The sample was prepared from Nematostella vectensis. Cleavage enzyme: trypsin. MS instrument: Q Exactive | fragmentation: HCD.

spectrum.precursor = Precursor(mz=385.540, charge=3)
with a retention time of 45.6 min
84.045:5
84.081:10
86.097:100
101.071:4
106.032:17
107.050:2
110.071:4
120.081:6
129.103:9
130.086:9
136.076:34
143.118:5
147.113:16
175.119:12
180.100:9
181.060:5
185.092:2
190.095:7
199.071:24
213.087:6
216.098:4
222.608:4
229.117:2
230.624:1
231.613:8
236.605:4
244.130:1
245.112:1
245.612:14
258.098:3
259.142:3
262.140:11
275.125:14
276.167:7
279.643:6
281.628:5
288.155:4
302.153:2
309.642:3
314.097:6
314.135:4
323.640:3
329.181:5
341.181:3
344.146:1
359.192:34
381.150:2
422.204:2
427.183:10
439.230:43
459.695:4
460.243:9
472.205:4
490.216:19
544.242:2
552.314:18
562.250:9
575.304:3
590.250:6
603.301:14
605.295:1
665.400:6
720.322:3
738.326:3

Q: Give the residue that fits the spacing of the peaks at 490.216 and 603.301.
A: The gap comes to 113.085. The residue that fits is leucine or isoleucine (L/I), residue mass 113.084.

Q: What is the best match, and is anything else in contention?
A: {"HHSQLIYTR": 0.99}

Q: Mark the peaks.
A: 86.10 [imm. L/I], 439.23 [y3], 136.08 [imm. Y], 490.22 [b4], 552.31 [y4], 275.13 [b2], 603.30 [b5], 245.61 [b4++], 175.12 [y1], 276.17 [y2], 665.40 [y5], 329.18 [internal SQL], 84.05 [imm. Q-NH3], 236.61 [b4-H2O++], 110.07 [imm. H], 472.21 [b4-H2O], 101.07 [imm. Q], 216.10 [internal SQ], 575.30 [a5], 259.14 [y2-NH3], 302.15 [b5++], 422.20 [y3-NH3], 344.15 [b3-H2O]

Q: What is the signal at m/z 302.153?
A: m/z: 302.153 | Ion: b5++ | Description: the first 5 residues (HHSQL), charge 2+

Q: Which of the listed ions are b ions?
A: b2, b4 and b5.